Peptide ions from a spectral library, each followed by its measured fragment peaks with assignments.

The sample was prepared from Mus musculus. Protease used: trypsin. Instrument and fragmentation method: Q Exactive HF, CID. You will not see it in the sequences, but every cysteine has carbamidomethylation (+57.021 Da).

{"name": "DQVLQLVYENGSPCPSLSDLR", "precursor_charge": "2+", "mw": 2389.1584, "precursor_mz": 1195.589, "mz": [2393.255, 2389.152, 2388.397, 2376.136, 2372.146, 2371.090, 1918.018, 1432.671, 1408.687, 1346.668, 1341.368, 1305.308, 1268.103, 1202.589, 1200.601, 1182.648, 1180.786, 1180.072, 1178.292, 1178.083, 1167.461, 1145.052, 1144.076, 1132.534, 1131.542, 1120.589, 1089.563, 1088.569, 1082.505, 1044.523, 1015.205, 1014.225, 1014.195, 1005.514, 978.555, 968.963, 954.193, 953.851, 922.831, 862.906, 831.924, 796.460, 787.429, 779.447, 754.447, 733.468, 697.392, 670.289, 660.370, 622.314, 608.235, 584.306, 571.257, 544.297, 537.283, 526.367, 492.265, 470.201, 456.246, 436.212, 403.225, 392.248, 343.157, 260.197], "intensity": [10, 100, 4, 9, 7, 7, 12, 1, 2, 2, 2, 1, 2, 2, 2, 2, 2, 2, 2, 2, 2, 3, 3, 2, 2, 4, 4, 3, 2, 6, 2, 2, 2, 2, 2, 2, 2, 2, 2, 1, 2, 12, 9, 2, 2, 2, 7, 2, 2, 1, 1, 2, 3, 2, 2, 2, 2, 2, 3, 2, 2, 2, 2, 2], "assignment": ["", "", "", "", "", "", "", "", "", "b12", "", "", "", "b10", "", "", "", "", "", "", "", "", "", "", "y10", "", "", "b9", "", "y9", "", "", "", "", "", "", "", "", "", "", "", "b7", "y7", "", "", "", "b6", "", "", "", "", "b5", "", "", "", "", "", "", "b4", "", "y3", "", "b3", ""]}
Conf.: very strong